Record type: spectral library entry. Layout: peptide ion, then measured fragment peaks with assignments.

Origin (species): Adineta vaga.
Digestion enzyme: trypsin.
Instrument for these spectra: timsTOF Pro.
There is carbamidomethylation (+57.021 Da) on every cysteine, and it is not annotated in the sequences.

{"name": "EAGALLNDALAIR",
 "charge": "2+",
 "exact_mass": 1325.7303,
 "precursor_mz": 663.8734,
 "mass_to_charge": [272.172, 283.138, 311.136, 329.143, 359.243, 372.188, 373.223, 396.225, 414.238, 424.220, 442.232, 472.324, 527.324, 532.326, 533.823, 537.299, 543.363, 555.317, 577.300, 594.296, 622.327, 625.286, 656.330, 658.390, 676.361, 689.382, 697.362, 738.370, 743.407, 745.432, 747.917, 754.402, 766.401, 772.431, 775.409, 783.399, 825.487, 836.452, 842.488, 847.407, 867.495, 869.442, 885.516, 886.426, 937.495, 955.479, 998.596, 1044.545, 1066.635, 1068.552, 1069.639, 1115.580, 1126.654, 1197.668, 1250.658, 1267.711, 1325.747, 1327.682, 1406.730, 1420.707, 1591.880, 1895.058, 3726.907, 5000.000],
 "rel": [8.7, 8.4, 10.7, 12.0, 6.3, 5.1, 19.0, 4.9, 10.4, 10.2, 8.8, 8.0, 4.5, 7.5, 7.4, 4.1, 29.9, 6.4, 6.1, 6.1, 5.6, 9.7, 5.8, 27.9, 5.5, 18.6, 6.3, 5.3, 8.3, 4.6, 4.6, 9.9, 4.2, 100.0, 9.2, 4.0, 5.6, 22.5, 34.9, 6.4, 6.8, 5.3, 99.2, 4.6, 11.2, 5.3, 37.0, 17.9, 15.1, 5.1, 9.1, 6.7, 22.1, 5.5, 4.1, 6.0, 5.2, 8.1, 6.1, 5.9, 22.7, 5.2, 5.3, 12.4],
 "annotation": ["", "", "b4-H2O+", "b4+", "y3+", "", "", "", "a5+", "b5-H2O+", "b5+", "y4+", "a6+", "", "", "b6-H2O+", "y5+", "b6+", "", "", "", "", "", "y6+", "", "", "", "", "", "", "", "", "", "y7+", "", "", "", "", "", "", "y8-H2O+", "", "y8+", "", "", "", "y9+", "", "", "", "y10+", "", "y11+", "", "", "", "", "", "", "", "", "", "", ""]}
P(correct): 0.99

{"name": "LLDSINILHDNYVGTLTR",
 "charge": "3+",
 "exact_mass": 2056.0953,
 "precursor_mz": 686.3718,
 "mass_to_charge": [230.078, 271.124, 339.207, 342.204, 389.253, 411.227, 464.677, 507.703, 521.766, 543.277, 544.246, 547.305, 547.318, 588.291, 594.283, 598.274, 601.321, 603.155, 612.349, 622.278, 624.830, 628.365, 638.352, 643.337, 644.841, 646.389, 647.141, 648.680, 677.343, 680.701, 706.389, 719.394, 780.499, 786.401, 797.406, 814.943, 819.915, 820.929, 841.430, 849.945, 858.935, 860.387, 878.755, 887.367, 906.964, 916.504, 922.452, 923.490, 950.000, 1021.481, 1038.522, 1175.535, 1175.585, 1288.666, 1368.621, 1515.806, 1628.879, 1669.899, 1715.907, 1813.907, 1830.933, 1925.958, 1944.018, 2055.877],
 "rel": [2.3, 2.1, 3.1, 5.5, 4.3, 6.5, 2.2, 2.6, 2.5, 3.4, 2.3, 3.2, 18.6, 5.8, 2.3, 2.4, 2.5, 2.2, 2.3, 2.7, 7.7, 3.4, 4.2, 5.0, 9.6, 8.7, 2.9, 3.4, 3.9, 5.0, 2.6, 2.3, 2.3, 2.8, 2.4, 8.4, 2.3, 2.4, 2.2, 2.4, 2.4, 2.3, 8.7, 5.4, 2.8, 3.1, 2.9, 3.9, 4.7, 3.7, 8.8, 2.2, 13.8, 2.5, 2.2, 19.4, 20.0, 8.2, 32.6, 14.8, 100.0, 5.3, 30.1, 5.1],
 "annotation": ["internal DN", "", "", "b3+", "y3+", "b4-H2O+", "", "", "", "", "", "", "y5+", "y10++", "", "", "", "", "", "", "b11++", "", "b6-H2O+", "", "y11++", "y6+", "", "y17+++", "", "prec-NH3+++", "", "", "", "", "", "y14++", "", "", "", "y15-NH3++", "", "", "", "", "y16-H2O++", "", "", "y8+", "", "y9-NH3+", "y9+", "", "y10+", "y11+", "", "y13+", "y14+", "", "y15+", "y16-NH3+", "y16+", "", "y17+", ""]}
P(correct): 0.99